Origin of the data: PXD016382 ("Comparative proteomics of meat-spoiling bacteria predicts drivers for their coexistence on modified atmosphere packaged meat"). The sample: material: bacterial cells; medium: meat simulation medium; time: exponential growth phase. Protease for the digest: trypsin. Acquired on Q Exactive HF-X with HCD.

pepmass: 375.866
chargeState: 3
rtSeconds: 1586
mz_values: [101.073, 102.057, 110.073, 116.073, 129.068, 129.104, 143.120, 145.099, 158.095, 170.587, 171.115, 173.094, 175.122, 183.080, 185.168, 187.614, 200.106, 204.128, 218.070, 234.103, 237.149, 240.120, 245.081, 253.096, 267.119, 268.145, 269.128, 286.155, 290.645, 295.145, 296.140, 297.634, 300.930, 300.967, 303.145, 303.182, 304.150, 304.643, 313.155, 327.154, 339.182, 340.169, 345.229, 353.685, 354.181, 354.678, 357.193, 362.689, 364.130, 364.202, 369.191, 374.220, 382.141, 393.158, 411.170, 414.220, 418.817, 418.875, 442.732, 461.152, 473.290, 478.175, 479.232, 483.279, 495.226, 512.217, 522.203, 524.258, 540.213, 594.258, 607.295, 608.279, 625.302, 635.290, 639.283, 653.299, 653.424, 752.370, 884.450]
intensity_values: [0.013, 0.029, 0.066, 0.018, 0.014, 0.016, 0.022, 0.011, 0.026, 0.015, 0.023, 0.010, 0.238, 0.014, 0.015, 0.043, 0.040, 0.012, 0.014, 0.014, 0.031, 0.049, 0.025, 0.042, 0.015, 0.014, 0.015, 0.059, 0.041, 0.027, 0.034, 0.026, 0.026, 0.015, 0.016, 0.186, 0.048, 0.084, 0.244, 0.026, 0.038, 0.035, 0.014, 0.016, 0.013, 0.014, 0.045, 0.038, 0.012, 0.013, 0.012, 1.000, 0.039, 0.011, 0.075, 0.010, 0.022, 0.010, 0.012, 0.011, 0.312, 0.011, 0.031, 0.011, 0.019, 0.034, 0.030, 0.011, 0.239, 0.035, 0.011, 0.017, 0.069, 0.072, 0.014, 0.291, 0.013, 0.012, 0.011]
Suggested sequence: GTHDELVAQR, near certain, 99%
Modified residues: none | Calculated mass: 1124.5574 Da | Share of listed intensity explained: 73% | Organism: Brochothrix thermosphacta | Neutral mass: 1124.576 Da | Residues whose order the peaks leave open: G1-H3
Matched peaks: 101.073 immonium Q, 102.057 immonium E, 110.073 immonium H, 143.120 int(VA-CO), 158.095 y1-NH3, 171.115 int(VA), 175.122 y1, 187.614 y3²⁺, 200.106 int(AQ), 237.149 y4²⁺, 245.081 int(DE), 253.096 int(HD), 268.145 a3, 286.155 y2-NH3, 296.140 b3, 303.182 y2, 327.154 b6²⁺, 357.193 y3-NH3, 364.130 int(HDE-H2O), 374.220 y3, 382.141 int(HDE), 393.158 b4-H2O, 411.170 b4, 473.290 y4, 495.226 int(HDEL), 512.217 a5, 522.203 b5-H2O, 540.213 b5, 625.302 a6, 635.290 b6-H2O, 653.299 b6, 752.370 b7